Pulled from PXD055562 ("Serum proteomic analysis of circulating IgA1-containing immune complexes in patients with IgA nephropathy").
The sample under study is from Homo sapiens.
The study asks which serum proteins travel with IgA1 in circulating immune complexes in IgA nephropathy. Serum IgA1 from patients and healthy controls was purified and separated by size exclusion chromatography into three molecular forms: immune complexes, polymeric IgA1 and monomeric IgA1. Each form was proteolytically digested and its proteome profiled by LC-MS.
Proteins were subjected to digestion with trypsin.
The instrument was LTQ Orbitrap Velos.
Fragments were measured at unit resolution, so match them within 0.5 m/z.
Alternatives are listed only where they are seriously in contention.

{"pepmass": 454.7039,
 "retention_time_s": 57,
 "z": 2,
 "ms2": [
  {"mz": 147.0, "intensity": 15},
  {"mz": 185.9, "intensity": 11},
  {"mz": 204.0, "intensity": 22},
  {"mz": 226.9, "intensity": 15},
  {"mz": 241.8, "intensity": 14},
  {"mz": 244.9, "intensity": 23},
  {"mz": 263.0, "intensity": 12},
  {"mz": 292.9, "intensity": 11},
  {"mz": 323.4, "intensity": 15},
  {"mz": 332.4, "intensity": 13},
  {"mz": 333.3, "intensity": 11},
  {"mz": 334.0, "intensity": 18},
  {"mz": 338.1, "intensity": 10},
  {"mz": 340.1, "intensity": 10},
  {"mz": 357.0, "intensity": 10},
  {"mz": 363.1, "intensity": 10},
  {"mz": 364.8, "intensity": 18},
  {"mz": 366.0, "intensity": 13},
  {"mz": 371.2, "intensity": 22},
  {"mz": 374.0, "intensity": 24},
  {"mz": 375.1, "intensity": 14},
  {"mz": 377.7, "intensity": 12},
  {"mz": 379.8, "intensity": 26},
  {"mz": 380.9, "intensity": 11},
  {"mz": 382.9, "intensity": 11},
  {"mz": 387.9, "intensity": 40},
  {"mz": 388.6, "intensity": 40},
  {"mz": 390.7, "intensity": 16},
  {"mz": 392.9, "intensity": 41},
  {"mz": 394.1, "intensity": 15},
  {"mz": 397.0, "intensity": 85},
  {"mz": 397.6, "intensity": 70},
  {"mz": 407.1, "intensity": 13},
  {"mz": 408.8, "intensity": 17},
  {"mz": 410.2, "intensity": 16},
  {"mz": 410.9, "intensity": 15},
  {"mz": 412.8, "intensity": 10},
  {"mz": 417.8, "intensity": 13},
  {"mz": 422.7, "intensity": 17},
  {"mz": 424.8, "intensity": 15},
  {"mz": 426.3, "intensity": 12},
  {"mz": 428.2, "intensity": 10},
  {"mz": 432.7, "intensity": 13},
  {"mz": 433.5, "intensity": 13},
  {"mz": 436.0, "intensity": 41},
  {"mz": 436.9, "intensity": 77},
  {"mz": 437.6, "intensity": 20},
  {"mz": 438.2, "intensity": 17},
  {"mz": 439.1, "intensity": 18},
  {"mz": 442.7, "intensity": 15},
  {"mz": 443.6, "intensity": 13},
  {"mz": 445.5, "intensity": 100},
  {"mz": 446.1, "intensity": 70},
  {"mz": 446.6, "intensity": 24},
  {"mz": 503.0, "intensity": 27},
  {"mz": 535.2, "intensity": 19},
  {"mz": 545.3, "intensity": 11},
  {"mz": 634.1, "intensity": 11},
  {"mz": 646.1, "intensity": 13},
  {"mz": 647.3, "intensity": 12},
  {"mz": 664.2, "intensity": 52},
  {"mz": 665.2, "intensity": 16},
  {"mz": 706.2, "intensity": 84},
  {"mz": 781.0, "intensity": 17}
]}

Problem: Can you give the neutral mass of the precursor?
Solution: 907.393 Da, where the mass equals 2 times (m/z − 1.00728).

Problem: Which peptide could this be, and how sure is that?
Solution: DEEEMKK, probability 98%

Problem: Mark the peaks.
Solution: {"prec-H2O²⁺": 445.5, "y6²⁺": 397.0, "y5": 664.2, "b4": 503.0, "b3": 374.0, "b2": 244.9, "y4": 535.2, "y5 iso1": 665.2, "b2-H2O": 226.9, "y1": 147.0, "b5": 634.1}

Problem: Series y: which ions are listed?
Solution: y1, y4, y5 and y6.

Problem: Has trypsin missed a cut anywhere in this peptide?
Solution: Yes, 1: after K6.

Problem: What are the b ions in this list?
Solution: b2, b3, b4 and b5.